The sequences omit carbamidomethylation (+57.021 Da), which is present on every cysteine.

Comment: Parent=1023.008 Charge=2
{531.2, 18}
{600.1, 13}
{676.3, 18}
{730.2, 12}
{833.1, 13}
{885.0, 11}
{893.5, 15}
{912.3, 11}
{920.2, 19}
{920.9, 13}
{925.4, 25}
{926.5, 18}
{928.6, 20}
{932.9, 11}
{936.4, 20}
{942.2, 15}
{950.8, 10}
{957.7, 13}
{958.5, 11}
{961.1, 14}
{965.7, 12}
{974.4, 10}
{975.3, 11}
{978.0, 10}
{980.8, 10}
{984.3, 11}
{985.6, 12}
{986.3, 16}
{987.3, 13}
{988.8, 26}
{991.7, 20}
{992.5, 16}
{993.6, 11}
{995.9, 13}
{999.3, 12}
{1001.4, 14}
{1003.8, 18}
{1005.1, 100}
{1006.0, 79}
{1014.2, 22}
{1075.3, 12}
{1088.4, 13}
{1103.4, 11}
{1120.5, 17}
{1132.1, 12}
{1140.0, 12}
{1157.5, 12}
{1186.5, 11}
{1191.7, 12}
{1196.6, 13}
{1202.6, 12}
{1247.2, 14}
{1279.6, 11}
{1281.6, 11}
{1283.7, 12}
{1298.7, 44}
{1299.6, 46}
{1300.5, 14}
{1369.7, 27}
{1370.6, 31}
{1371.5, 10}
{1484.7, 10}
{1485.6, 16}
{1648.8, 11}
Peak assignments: 925.4 (y8) | 1298.7 (y11 +PLY) | 1369.7 (y12 +A) | 1484.7 (y13 +D) | 920.9 (y16²⁺ +NKN) | 676.3 (b6) | 1120.5 (b10) | 1648.8 (b15) | 1281.6 (y11-NH3) | 1103.4 (b10-NH3) | 1014.2 (prec-H2O²⁺) | 926.5 (y8 isotope)
Peptide: GFNKNDAPLYEINGDHLK [90%]
Mods: none
Calculated monoisotopic mass: 2044.0014 Da
Matched intensity: 20%
Bonds covered: 6 of 17
Taxon: Mus musculus
Neutral mass: 2044.001 Da

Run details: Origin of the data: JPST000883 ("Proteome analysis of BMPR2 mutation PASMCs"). The biological material was derived from Mus musculus. The sample: material: pulmonary artery smooth muscle cells; treatment: hypoxia. The protease here was trypsin. Data acquired on Orbitrap Fusion ETD. Expect fragment mass errors of up to 0.5 m/z.